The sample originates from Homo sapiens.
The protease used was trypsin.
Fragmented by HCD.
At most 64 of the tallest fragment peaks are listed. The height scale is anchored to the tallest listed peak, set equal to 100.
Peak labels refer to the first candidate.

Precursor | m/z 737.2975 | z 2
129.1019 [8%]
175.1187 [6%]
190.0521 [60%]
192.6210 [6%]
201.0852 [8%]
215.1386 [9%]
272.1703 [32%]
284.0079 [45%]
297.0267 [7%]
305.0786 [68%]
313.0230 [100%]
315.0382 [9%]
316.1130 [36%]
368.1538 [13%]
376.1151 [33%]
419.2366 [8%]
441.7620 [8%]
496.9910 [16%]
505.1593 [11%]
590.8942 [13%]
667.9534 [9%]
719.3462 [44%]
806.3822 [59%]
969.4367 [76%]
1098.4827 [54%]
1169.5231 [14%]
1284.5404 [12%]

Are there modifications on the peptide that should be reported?
Yes, it is modified: acetylation on the N-terminus and oxidation on M1.

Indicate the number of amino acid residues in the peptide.
The peptide has 12 residues.

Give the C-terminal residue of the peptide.
Arginine (R)

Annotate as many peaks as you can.
175.12 (y1 +R) | 272.17 (y2 +P) | 419.24 (y3 +F) | 719.35 (y6 +GNE) | 806.38 (y7 +S) | 969.44 (y8 +Y) | 1098.48 (y9 +E) | 1169.52 (y10 +A) | 1284.54 (y11 +D) | 190.05 (b1 +(+42.01)-M(+15.99)) | 305.08 (b2 +D) | 376.12 (b3 +A) | 505.16 (b4 +E) | 201.09 (int. AE) | 316.11 (int. DAE)

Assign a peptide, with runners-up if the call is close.
(+42.01)-M(+15.99)DAEYSGNEFPR
Certainty: very high, 99%

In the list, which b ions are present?
b1, b2, b3 and b4.

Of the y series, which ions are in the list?
y1, y2, y3, y6, y7, y8, y9, y10 and y11.

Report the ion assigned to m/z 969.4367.
m/z: 969.4367 | Ion: y8 | Description: the last 8 residues (YSGNEFPR), charge 1+